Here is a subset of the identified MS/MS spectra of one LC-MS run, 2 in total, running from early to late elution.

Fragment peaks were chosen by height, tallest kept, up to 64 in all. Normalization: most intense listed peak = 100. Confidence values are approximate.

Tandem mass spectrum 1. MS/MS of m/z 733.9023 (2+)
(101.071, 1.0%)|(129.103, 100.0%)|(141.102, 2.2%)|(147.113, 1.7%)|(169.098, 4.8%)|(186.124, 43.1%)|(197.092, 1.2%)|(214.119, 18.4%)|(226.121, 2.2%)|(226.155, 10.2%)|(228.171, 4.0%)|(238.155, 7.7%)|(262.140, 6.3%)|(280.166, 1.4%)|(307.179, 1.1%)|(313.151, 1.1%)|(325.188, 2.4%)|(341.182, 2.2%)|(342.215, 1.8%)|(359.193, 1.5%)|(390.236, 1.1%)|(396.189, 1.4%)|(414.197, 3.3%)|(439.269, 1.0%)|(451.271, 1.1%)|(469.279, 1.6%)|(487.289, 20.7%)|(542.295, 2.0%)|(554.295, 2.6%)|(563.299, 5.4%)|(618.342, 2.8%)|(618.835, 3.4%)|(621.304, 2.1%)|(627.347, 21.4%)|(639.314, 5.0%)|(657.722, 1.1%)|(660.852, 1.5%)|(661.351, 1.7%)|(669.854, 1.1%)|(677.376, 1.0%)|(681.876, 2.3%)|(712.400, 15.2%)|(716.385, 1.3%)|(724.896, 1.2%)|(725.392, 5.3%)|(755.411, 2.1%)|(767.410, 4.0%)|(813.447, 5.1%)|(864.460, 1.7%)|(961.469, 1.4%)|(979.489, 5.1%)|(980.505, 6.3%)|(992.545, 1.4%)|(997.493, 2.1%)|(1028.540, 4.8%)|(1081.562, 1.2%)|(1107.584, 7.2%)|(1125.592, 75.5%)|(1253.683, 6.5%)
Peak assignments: 147.113 y1 +K | 262.140 y2 +D | 390.236 y3 +K | 487.289 y4 +P | 712.400 y6 +PQ | 813.447 y7 +T | 1028.540 y9 +SQ | 1125.592 y10 +P | 563.299 y10^2+ | 1253.683 y11 +K | 627.347 y11^2+ | 214.119 b2 +NV | 342.215 b3 +K | 439.269 b4 +P | 755.411 b7 +SQT | 660.852 b12^2+ | 129.103 y1-18 | 469.279 y4-18 | 1107.584 y10-18 | 554.295 y10-18^2+ | 618.342 y11-18^2+ | 618.835 y11-17^2+ | 197.092 b2-17 | 325.188 b3-17 | 186.124 a2 | 724.896 precursor-18^2+ | 725.392 precursor-17^2+ | 226.121 int PQ | 226.155 int KP | 228.171 int VK | 313.151 int PSQ | 341.182 int PKD | 414.197 int PSQT | 639.314 int PSQTPQ | 101.071 Imm-Q | 661.351 b12^2+ isotope
Sequences that fit:
  NVKPSQTPQPKDK (prob. 0.99)
PTMs: none; Elemental formula: C63H107N19O21; Precursor error: +0.8 ppm; Share of listed intensity explained: 88%; Bond coverage: 9 of 12

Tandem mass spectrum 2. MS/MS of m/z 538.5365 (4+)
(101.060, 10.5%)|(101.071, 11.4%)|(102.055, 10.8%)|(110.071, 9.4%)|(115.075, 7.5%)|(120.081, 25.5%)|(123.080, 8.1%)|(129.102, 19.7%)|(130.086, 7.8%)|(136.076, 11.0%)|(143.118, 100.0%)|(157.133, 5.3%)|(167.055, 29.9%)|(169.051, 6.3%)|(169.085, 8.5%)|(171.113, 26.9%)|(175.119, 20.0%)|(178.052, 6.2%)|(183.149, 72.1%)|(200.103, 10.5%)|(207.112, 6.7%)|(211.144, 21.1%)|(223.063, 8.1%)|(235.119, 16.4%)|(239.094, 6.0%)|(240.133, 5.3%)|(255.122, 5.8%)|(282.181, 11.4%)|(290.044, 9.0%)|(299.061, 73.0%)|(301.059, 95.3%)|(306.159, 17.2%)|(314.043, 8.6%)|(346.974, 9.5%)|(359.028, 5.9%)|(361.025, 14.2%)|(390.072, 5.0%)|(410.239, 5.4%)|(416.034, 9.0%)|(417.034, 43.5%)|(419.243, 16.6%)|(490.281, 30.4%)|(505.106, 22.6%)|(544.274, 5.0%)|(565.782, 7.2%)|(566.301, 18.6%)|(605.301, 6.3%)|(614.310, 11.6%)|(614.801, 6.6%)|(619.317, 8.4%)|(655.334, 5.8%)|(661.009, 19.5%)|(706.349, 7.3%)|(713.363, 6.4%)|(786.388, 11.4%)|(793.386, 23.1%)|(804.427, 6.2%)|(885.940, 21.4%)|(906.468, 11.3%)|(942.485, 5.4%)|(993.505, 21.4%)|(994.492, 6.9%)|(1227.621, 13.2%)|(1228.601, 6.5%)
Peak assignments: 175.119 y1 +R | 306.159 y2 +M | 419.243 y3 +L | 490.281 y4 +A | 619.317 y5 +E | 706.349 y6 +S | 793.386 y7 +S | 906.468 y8 +L | 993.505 y9 +S | 565.782 y10^2+ +H | 1227.621 y11 +P | 614.310 y11^2+ | 786.388 y14^2+ +KSE | 885.940 y16^2+ +AQ | 942.485 y17^2+ +I | 661.009 y18^3+ +P | 171.113 b2 +AV | 605.301 y11-18^2+ | 143.118 a2 | 282.181 int PIA | 410.239 int PIAQ | 101.071 Imm-Q | 102.055 Imm-E | 110.071 Imm-H
Sequences that fit:
  AVPIAQKSEPHSLSSEALMR (prob. 0.99)
PTMs: none; Elemental formula: C92H155N27O30S; Precursor error: +0.7 ppm; Share of listed intensity explained: 39%; Bond coverage: 15 of 19; Protein: Diablo IAP-binding mitochondrial protein (DIABLO, Q9NR28)

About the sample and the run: This one is from Homo sapiens. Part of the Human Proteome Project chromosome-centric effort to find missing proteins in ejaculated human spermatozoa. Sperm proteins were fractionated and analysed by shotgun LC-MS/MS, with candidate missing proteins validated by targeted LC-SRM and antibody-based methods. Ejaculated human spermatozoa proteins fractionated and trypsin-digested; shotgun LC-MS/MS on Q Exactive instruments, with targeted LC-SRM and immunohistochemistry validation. The sample: material: ejaculated spermatozoa. Spectra were acquired by HCD fragmentation.